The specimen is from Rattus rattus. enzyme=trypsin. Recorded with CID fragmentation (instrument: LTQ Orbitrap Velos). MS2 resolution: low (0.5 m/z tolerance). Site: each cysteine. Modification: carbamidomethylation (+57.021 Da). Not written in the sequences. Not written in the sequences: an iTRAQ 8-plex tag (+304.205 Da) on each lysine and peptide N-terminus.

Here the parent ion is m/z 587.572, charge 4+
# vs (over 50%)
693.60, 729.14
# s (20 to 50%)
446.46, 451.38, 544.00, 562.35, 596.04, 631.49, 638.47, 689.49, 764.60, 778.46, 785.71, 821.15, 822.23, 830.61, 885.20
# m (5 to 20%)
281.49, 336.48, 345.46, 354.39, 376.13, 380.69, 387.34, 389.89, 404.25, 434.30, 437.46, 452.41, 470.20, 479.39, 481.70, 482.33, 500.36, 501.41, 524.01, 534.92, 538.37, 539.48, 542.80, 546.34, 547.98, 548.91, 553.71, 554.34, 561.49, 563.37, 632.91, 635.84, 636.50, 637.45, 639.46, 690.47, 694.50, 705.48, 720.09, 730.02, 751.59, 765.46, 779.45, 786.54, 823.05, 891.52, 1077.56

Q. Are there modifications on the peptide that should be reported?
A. Modifications to report: none.

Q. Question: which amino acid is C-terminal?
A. The residue is lysine (K).

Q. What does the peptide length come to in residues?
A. Length: 15 residues.

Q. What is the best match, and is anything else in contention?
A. EQSELADLAEHIQQK, 99%

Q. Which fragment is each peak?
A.
| m/z | ion |
|---|---|
| 354.39 | y3^2 |
| 434.30 | b1 |
| 446.46 | b5^2 |
| 451.38 | y1 |
| 452.41 | y1+i |
| 479.39 | y5^2 |
| 539.48 | b7^2 |
| 544.00 | y6^2 |
| 562.35 | b2 |
| 563.37 | b2+i |
| 596.04 | b8^2 |
| 631.49 | b9^2 or b3-H2O |
| 635.84 | y8^2 |
| 689.49 | y3-H2O |
| 690.47 | y3-H2O+i |
| 693.60 | y9^2 |
| 729.14 | y10^2 |
| 764.60 | b11^2 |
| 778.46 | b4 |
| 779.45 | b4+i |
| 785.71 | y11^2 |
| 821.15 | b12^2 |
| 891.52 | b5 |
| 1077.56 | b7 |

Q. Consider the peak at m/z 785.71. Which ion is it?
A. At m/z 785.71: y11^2, corresponding to the last 11 residues (LADLAEHIQQK), charge 2+.

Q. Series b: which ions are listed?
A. b1, b2, b4, b5, b7, b8, b11 and b12.

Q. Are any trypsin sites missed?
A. The peptide contains none.

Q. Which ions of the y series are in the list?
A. y1, y3, y5, y6, y8, y9, y10 and y11.